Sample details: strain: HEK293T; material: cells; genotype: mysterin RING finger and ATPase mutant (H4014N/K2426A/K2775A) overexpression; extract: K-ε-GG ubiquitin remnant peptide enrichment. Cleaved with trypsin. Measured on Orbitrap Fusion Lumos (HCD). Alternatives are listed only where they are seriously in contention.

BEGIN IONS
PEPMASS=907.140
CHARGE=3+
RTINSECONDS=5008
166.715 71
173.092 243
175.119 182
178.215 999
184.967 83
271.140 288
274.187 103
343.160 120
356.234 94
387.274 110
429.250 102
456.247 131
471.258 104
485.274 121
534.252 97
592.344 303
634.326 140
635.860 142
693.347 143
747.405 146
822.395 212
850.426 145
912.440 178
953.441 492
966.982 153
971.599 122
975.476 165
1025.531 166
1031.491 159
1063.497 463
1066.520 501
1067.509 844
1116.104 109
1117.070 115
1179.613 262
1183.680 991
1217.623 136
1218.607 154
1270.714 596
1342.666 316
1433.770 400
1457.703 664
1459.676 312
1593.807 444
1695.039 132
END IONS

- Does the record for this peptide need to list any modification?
  Yes. The peptide carries the following: carbamidomethylation on C12 and a diglycine remnant of ubiquitin on K19.

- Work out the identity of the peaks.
  y1 at 175.119 | y2 at 274.187 | y3 at 387.274 | y7 at 971.599 | y9 at 1183.680 | y9^2 at 592.344 | y10 at 1270.714 | y10^2 at 635.860 | y11 at 1433.770 | y12 at 1593.807 | y20^2 at 1217.623 | b2 at 173.092 | y15-17^2 at 966.982 | int(VQD) at 343.160 | int(LVQD) at 456.247

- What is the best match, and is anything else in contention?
  TAIGNTLVQDIC[Carbamidomethyl]YSPDTQK[GG]LLVR
Match probability: 99%

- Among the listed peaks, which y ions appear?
  y1, y2, y3, y7, y9, y10, y11, y12 and y20.

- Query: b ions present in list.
  b2.